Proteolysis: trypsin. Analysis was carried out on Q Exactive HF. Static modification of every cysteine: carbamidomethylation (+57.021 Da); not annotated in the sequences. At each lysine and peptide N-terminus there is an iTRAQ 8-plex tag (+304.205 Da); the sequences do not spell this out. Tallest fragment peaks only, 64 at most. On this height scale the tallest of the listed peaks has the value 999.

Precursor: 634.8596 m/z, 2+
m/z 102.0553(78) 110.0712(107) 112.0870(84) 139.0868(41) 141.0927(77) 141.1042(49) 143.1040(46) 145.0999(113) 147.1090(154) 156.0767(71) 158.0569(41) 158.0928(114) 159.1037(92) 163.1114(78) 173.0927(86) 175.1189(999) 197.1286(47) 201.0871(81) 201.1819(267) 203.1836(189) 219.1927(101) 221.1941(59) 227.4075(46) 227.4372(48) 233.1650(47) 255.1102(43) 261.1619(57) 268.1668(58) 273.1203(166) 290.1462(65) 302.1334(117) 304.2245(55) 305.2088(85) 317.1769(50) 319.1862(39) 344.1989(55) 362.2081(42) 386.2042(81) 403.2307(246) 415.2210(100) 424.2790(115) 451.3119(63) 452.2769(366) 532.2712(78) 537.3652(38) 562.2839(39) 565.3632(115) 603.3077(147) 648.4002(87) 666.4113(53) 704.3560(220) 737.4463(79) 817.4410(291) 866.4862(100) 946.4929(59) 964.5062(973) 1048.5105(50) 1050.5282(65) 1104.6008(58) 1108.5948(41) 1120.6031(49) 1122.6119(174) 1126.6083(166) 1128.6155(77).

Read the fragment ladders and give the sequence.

The neutral mass calculated from the precursor m/z 634.8596 and charge 2+ is 1267.705 Da.

Starting from water plus a proton (19.018), the y series reads from the C-terminus:
y1 175.1189: +156.1011 = R
y2 290.1462: +115.0273 = D
y3 403.2307: +113.0845 = L/I
y4 532.2712: +129.0405 = E
y5 603.3077: +71.0365 = A
y6 704.3560: +101.0483 = T
y7 817.4410: +113.0850 = L/I
Mass difference, last y ion to MH+: 451.27 = F with the terminal +304.21

b ladder as read from the N-terminus, with a proton (1.007) as the base:
b1 452.2769: +451.2696 = F with the terminal +304.21
b2 565.3632: +113.0863 = L/I
b3 666.4113: +101.0481 = T
b4 737.4463: +71.0350 = A
b5 866.4862: +129.0399 = E
Gap between the last b ion and the whole peptide (MH+, less water): 384.22 = unidentified residues

The peptide that matches is FLTAEIDR, with a calculated mass of 1267.708 Da. Caveat: nothing in these steps tells L from I.

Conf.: 99%
Annotated peaks: y1 = 175.12, b1 = 452.28, y7 = 817.44, y3 = 403.23, y6 = 704.36, y2-NH3 = 273.12, y5 = 603.31, internal TAE = 302.13, a1 = 424.28, b2 = 565.36, y1-NH3 = 158.09, b5 = 866.49, internal LTAE = 415.22, b3-H2O = 648.40, internal TA = 173.09, immonium R-NH3 = 112.09, y3-NH3 = 386.20, internal AE = 201.09, b4 = 737.45, y4 = 532.27, immonium E = 102.06, y2 = 290.15, b3 = 666.41, a2 = 537.37